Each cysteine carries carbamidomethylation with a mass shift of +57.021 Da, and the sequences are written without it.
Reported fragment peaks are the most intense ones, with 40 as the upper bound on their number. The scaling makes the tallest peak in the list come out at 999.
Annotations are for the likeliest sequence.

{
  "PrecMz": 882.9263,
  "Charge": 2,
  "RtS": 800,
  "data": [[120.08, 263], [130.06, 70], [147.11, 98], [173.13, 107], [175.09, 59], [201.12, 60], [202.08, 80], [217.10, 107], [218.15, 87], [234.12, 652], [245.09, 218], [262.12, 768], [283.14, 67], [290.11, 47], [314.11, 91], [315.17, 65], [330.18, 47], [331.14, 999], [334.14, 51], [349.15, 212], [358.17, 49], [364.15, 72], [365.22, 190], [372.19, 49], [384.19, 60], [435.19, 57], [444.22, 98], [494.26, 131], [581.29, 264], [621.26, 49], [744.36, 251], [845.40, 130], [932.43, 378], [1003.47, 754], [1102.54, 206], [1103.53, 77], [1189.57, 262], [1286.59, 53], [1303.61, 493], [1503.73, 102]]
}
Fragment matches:
ion	m/z
y1+	147.11
y2+	218.15
y3+	365.22
y4+	494.26
y5+	581.29
y6+	744.36
y7+	845.40
y8+	932.43
y9+	1003.47
y10+	1102.54
y11+	1189.57
y12+	1303.61
y14+	1503.73
b2+	262.12
b3+	349.15
y2-NH3+	201.12
y12-NH3+	1286.59
b2-NH3+	245.09
b3-H2O+	331.14
b4-H2O+	444.22
a2+	234.12
int. NS	202.08
int. SIN	315.17
int. SEF	364.15
int. NSVA	372.19
int. SEFA	435.19
F immonium	120.08
Suggested sequence: NFSINSVASTYSEFAK
How sure: 0.99
PTMs: none
Error: +0.8 ppm
Observed mass: 1763.838 Da
Order not shown by the fragments: N1-F2

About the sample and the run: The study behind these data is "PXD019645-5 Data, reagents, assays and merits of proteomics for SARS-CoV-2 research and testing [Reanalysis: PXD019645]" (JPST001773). Deep-scale proteomes of cell line models used in SARS-CoV-2 research (Calu-3, Caco-2, ACE2-transfected A549, Vero E6) and proteome changes upon viral infection of Vero E6 cells, reanalysed here. Proteins were subjected to digestion with trypsin. Tandem mass spectra were obtained on Orbitrap Fusion Lumos.